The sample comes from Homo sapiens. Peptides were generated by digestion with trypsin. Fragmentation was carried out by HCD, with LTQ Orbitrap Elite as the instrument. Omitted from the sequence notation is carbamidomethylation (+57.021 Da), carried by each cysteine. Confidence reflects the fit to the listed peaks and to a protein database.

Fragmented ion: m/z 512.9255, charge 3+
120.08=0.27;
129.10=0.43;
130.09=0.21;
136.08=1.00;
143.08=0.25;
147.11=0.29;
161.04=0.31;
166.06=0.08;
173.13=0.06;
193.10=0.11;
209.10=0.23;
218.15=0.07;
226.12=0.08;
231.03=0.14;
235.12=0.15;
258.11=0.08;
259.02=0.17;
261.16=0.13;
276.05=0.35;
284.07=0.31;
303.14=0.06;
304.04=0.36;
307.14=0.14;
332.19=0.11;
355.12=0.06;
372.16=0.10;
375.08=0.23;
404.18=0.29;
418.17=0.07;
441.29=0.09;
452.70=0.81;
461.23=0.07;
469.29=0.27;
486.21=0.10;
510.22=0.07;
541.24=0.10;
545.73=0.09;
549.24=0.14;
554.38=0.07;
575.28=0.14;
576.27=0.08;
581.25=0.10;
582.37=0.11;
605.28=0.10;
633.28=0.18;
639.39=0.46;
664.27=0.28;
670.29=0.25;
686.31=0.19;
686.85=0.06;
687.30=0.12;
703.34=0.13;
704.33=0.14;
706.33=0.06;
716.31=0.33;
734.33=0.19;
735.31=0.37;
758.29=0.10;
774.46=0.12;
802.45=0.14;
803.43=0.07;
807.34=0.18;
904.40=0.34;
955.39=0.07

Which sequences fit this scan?
#1 QRALLGYADNQCK	near certain, 99%

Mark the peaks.
ion	m/z
y1-H2O	129.10
y1-NH3	130.09
imm. Y	136.08
y1	147.11
y2	307.14
y3-NH3	418.17
a4	441.29
b4	469.29
y4	549.24
a5	554.38
b5	582.37
b6	639.39
y5	664.27
y6	735.31
a7	774.46
b7	802.45
y8	955.39